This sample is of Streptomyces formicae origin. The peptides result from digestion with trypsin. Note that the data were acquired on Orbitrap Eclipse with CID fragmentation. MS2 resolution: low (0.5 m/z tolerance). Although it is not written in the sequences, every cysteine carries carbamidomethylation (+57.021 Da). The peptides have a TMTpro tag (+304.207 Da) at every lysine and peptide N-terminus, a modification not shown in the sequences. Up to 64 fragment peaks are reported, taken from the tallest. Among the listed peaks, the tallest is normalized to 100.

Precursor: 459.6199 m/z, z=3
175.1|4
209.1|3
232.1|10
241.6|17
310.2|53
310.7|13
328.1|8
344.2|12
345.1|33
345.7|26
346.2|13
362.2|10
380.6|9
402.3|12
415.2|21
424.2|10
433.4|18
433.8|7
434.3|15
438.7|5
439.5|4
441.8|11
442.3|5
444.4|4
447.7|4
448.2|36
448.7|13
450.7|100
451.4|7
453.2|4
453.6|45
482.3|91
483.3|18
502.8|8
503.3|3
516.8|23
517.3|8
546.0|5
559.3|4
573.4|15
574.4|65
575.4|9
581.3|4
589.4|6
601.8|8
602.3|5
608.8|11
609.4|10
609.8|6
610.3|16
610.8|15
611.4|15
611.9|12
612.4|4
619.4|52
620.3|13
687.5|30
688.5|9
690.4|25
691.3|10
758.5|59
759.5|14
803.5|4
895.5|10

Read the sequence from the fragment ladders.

The precursor's neutral mass is 1375.838 Da, given m/z 459.6199 and charge 3+.

y ladder, starting at 19.018 for water plus a proton, read from the C-terminus:
y1 175.1: +156.1 = R
y2 232.1: +57.0 = G
y3 345.1: +113.0 = L/I
y4 482.3: +137.2 = H
y5 619.4: +137.1 = H
y6 690.4: +71.0 = A
y7 803.5: +113.1 = L/I
Mass difference, last y ion to MH+: 573.3 = a mass that would fit L/I + R, after taking off the terminal +304.21

b fragments, read from the N-terminus, starting with one proton (1.007):
b1 362.2: +361.2 = G with the terminal +304.21
b3 574.4: +212.2 = a mass that would fit D + P, or L/I + V
b4 687.5: +113.1 = L/I
b5 758.5: +71.0 = A
b6 895.5: +137.0 = H

These singly charged ions give only part of the sequence: G(212.2 Da)LAHHLGR. Leu and Ile weigh the same, so both are written L.

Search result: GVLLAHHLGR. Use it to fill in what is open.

The gap of 212.2 is VL, calculated 212.152.
Whole peptide: calculated 1375.837 Da, measured 1375.838.

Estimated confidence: 99%
Fragment assignments:
482.3 → y4
574.4 → b3
758.5 → b5
310.2 → y5++
619.4 → y5
453.6 → p-H2O+++
448.2 → b6++
345.1 → y3
687.5 → b4
345.7 → y6++
690.4 → y6
516.8 → b7++
433.4 → a2
483.3 → y4 13C
241.6 → y4++
573.4 → b8++
759.5 → b5 13C
620.3 → y5 13C
402.3 → y7++
362.2 → b1
691.3 → y6 13C
232.1 → y2
895.5 → b6
575.4 → b3 13C
688.5 → b4 13C
601.8 → b9++
803.5 → y7
175.1 → y1